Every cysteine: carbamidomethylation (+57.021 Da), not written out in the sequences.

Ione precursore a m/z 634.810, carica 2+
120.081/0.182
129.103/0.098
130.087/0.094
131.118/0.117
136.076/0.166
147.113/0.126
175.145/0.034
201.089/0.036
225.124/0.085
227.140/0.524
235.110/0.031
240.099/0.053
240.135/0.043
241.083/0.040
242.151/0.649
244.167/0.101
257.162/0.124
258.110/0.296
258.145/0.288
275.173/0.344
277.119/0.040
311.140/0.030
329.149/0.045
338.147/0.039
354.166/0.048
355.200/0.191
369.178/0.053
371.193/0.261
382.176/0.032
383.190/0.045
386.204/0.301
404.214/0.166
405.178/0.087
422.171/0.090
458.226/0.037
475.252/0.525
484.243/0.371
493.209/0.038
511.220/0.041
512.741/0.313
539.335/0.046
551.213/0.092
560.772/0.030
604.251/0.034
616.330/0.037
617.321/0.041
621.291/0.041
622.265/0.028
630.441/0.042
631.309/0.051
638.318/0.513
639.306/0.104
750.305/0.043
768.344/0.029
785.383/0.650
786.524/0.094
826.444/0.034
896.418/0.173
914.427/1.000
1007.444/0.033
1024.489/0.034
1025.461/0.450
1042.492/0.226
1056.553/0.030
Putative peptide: (ac)-ALQEFYAEQK (prob. 90%)
Molecular formula: C58H85N13O19
Monoisotopic mass: 1267.6085 Da
Intensity explained: 86%
Protein: EEF1A lysine methyltransferase 1 (EEF1AKMT1, Q8WVE0)
Organism: Homo sapiens
Annotated peaks:
y1 147.113
y2 275.173
y3 404.214
y4 475.252
y5 638.318
y6 785.383
y7 914.427
y8 1042.492
b2 227.140
b3 355.200
b4 484.243
b5 631.309
y1-H2O 129.103
y1-NH3 130.087
y2-H2O 257.162
y2-NH3 258.145
y3-H2O 386.204
y4-NH3 458.226
y5-NH3 621.291
y7-H2O 896.418
y8-H2O 1024.489
y8-NH3 1025.461
y8-H2O^2+ 512.741
AE internal 201.089
YA internal 235.110
QE-H2O internal 240.099
LQ internal 242.151
QE internal 258.110
EF internal 277.119
FY internal 311.140
AEQ internal 329.149
LQE internal 371.193
FYA internal 382.176
QEF internal 405.178
EFYA internal 511.220
imm. F 120.081
imm. Y 136.076

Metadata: Sample origin: Homo sapiens. Fragment ions were generated by HCD.